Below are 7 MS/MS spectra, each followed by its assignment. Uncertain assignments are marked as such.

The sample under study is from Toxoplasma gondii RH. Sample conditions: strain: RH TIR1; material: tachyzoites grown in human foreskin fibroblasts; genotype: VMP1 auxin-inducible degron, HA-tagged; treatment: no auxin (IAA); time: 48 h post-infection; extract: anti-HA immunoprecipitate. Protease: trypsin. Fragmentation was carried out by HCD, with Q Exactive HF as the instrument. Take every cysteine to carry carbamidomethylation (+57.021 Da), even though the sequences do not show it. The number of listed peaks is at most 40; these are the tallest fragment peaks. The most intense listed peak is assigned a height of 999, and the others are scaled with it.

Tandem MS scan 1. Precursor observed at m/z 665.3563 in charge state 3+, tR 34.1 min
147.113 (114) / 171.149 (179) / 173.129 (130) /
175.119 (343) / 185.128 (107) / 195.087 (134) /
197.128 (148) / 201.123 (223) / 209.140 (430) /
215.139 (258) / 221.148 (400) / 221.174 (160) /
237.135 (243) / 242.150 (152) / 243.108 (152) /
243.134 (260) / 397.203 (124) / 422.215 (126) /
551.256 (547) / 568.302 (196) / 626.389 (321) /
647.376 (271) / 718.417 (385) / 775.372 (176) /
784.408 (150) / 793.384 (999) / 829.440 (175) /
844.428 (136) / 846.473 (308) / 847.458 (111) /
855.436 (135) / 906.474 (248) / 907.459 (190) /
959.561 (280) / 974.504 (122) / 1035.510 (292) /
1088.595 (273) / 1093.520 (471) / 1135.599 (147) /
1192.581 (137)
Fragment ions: 147.113 = y1; 173.129 = LS-CO internal; 195.087 = b2; 201.123 = LS internal; 215.139 = EL-CO internal; 242.150 = LQ internal; 243.134 = EL internal; 397.203 = b7++; 422.215 = b4; 551.256 = b5; 718.417 = y6; 775.372 = b7-H2O; 793.384 = b7; 829.440 = y7-NH3; 846.473 = y7; 906.474 = b8; 959.561 = y8; 1035.510 = b9; 1088.595 = y9
ID: HGVQELEIELQS[Formyl]QLSKK [0.35] / HGVQELEIELQSQLS[Formyl]KK [0.35] / HGVQELEIELQSQLSK[Formyl]K [0.15]

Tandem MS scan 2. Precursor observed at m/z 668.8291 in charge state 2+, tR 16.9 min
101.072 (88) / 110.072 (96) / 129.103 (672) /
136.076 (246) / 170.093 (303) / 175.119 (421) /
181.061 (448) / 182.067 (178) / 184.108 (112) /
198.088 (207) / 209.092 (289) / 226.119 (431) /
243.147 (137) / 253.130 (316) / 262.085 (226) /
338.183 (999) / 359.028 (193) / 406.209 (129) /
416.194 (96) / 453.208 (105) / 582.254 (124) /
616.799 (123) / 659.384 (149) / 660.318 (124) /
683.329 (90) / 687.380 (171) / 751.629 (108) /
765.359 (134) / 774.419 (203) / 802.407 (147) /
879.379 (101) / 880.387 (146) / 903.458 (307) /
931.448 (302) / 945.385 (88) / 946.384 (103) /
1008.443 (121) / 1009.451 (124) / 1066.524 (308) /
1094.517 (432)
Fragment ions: 136.076 = imm. Y; 175.119 = y1; 226.119 = b2-NH3; 243.147 = b2; 406.209 = b3; 660.318 = precursor-NH3++; 687.380 = y5; 802.407 = y6; 931.448 = y7; 1094.517 = y8
ID: NKYEDEINK[Formyl]R [0.85]
Calculated monoisotopic mass: 1335.6419 Da

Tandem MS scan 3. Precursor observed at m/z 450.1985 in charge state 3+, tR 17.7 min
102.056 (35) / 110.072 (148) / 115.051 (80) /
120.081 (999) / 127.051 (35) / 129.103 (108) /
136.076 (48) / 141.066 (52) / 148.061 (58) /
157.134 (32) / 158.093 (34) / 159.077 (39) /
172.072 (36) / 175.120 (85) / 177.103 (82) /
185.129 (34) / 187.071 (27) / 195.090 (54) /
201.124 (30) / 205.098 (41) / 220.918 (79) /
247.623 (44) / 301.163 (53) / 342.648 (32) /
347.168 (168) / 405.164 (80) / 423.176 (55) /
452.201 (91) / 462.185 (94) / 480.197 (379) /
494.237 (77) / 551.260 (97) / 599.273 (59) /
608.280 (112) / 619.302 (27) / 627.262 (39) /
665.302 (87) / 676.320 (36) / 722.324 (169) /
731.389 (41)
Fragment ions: 110.072 = imm. H; 115.051 = GG internal; 120.081 = imm. F; 158.093 = y1-NH3; 172.072 = GGG internal; 175.120 = y1; 177.103 = GF-CO internal; 195.090 = b2; 205.098 = GF internal; 247.623 = y4++; 342.648 = b9++; 347.168 = y3; 405.164 = b6-H2O; 423.176 = b6; 452.201 = a7; 462.185 = b7-H2O; 480.197 = b7; 494.237 = y4; 551.260 = y5; 599.273 = a8; 608.280 = y6; 627.262 = b8; 665.302 = y7; 722.324 = y8
ID: HGGGGGGFGGGGFGS[Formyl]R [0.90]
Calculated monoisotopic mass: 1347.5705 Da

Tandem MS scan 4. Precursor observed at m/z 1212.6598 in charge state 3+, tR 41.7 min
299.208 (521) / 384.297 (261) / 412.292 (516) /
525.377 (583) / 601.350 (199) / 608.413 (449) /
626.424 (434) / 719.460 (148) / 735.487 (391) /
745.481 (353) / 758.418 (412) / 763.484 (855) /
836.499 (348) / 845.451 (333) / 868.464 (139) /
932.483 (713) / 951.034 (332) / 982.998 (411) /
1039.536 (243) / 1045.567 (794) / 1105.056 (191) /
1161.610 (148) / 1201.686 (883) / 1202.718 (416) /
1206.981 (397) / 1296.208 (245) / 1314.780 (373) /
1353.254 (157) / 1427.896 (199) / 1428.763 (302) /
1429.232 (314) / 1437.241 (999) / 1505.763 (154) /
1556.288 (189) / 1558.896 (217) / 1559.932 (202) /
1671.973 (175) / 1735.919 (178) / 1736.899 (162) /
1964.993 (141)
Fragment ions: none made
ID: unknown

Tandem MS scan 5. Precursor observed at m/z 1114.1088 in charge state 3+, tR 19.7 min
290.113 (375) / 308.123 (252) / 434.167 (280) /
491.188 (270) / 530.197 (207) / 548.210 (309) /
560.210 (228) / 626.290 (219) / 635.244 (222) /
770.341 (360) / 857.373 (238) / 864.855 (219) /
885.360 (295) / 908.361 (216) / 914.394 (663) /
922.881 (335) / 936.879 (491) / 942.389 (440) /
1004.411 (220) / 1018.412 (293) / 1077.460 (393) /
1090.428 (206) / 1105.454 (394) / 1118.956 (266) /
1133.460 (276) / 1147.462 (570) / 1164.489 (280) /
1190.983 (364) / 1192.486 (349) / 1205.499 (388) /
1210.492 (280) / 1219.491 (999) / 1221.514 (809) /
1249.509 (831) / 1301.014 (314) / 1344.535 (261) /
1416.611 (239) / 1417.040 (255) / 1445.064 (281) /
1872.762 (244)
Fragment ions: 290.113 = b3-H2O; 308.123 = b3; 434.167 = b5-H2O; 491.188 = b6-H2O; 548.210 = b7-H2O; 626.290 = y6; 635.244 = b8-H2O; 770.341 = y8; 857.373 = y9; 864.855 = y20++; 908.361 = y21++; 914.394 = y10; 936.879 = y22++; 1018.412 = y23++; 1077.460 = y11; 1090.428 = y25++; 1118.956 = y26++; 1147.462 = y27++; 1190.983 = y28++; 1192.486 = y12; 1210.492 = y29-H2O++; 1219.491 = y29++; 1249.509 = y13; 1301.014 = y30++; 1344.535 = y31++; 1445.064 = b35++; 1872.762 = y22
ID: GSYGSGGSSYGSGGGSYGSGGGGGGHGS[Formyl]YGSGSSSGGYR [0.55] / GSYGSGGSSYGSGGGSYGSGGGGGGHGSYGS[Formyl]GSSSGGYR [0.20]

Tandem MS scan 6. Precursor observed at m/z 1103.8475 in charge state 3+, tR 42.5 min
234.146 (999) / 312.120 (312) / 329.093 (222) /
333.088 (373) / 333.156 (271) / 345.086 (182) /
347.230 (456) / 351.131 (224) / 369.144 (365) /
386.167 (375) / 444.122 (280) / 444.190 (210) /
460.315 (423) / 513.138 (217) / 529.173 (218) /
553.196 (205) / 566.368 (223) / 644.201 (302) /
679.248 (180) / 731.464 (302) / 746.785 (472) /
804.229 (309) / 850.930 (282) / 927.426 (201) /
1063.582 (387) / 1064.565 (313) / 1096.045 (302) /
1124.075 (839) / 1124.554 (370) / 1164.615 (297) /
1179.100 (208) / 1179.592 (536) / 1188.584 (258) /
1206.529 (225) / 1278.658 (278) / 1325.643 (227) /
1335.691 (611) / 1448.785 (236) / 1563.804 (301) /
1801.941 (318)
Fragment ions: 234.146 = y2; 312.120 = b3-H2O; 333.088 = GCD internal; 333.156 = QGF internal; 347.230 = y3; 369.144 = b4-H2O; 460.315 = y4; 529.173 = b5-H2O; 644.201 = b6-H2O; 731.464 = y7; 804.229 = b7-H2O; 850.930 = y18++; 1063.582 = y11; 1124.075 = y23++; 1164.615 = y12; 1179.100 = y24-H2O++; 1179.592 = y24-NH3++; 1278.658 = y14; 1335.691 = y15; 1448.785 = y16; 1563.804 = y17; 1801.941 = y19
ID: EAEGCDCLQGFQITHS[Formyl]LGGGTGSGMGTLLISK [0.40]

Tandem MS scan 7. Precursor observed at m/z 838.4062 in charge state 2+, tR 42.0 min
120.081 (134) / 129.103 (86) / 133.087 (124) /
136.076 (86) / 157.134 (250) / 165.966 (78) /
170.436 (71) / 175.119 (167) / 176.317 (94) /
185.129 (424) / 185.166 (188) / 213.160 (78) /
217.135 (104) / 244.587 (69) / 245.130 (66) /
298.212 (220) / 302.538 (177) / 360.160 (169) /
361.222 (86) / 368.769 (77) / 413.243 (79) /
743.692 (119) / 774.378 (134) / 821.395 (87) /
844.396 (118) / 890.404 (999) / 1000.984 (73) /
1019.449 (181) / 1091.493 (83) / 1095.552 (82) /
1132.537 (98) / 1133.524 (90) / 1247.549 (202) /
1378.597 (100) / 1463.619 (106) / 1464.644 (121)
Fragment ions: 157.134 = a2; 175.119 = y1; 185.129 = b2; 298.212 = b3; 360.160 = LMD internal; 361.222 = y3; 890.404 = y8; 1019.449 = y9; 1132.537 = y10; 1247.549 = y11; 1378.597 = y12
ID: AILMDLEPGT[Formyl]MDSVR [0.80]